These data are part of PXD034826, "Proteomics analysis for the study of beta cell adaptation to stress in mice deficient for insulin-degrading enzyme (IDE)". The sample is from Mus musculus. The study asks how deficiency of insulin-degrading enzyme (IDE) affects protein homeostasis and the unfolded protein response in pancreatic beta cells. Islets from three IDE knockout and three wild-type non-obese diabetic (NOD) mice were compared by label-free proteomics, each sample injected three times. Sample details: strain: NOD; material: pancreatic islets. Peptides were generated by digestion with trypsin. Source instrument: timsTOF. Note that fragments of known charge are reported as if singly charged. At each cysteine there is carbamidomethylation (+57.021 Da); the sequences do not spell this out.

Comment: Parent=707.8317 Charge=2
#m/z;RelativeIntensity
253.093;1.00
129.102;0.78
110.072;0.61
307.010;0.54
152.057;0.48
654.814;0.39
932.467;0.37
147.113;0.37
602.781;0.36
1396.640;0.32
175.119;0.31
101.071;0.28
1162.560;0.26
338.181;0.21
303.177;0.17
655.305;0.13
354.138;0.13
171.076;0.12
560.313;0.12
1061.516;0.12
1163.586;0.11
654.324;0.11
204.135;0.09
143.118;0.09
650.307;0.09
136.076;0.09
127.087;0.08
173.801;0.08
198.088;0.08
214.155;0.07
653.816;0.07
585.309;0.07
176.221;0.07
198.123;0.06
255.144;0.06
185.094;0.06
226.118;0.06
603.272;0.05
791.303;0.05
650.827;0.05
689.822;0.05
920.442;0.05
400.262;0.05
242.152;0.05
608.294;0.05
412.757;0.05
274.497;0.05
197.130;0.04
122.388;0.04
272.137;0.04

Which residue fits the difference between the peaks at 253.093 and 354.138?
Difference 101.045, in line with threonine (T) (residue mass 101.048).

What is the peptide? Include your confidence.
DHTEGLSDKEQR, probability 0.99

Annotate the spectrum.
101.07	imm. Q
110.07	imm. H
175.12	y1
253.09	b2
303.18	y2
354.14	b3
560.31	y4
650.31	y11 2+
932.47	y8
1061.52	y9
1162.56	y10

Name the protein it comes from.
Methylmalonic aciduria type A homolog, mitochondrial (Mmaa, Q8C7H1), residues 70 to 81.

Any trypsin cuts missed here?
The number of missed sites is 1: after K9.

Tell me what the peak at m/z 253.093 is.
The signal at m/z 253.093 corresponds to b2, namely the first 2 residues (DH), charge 1+.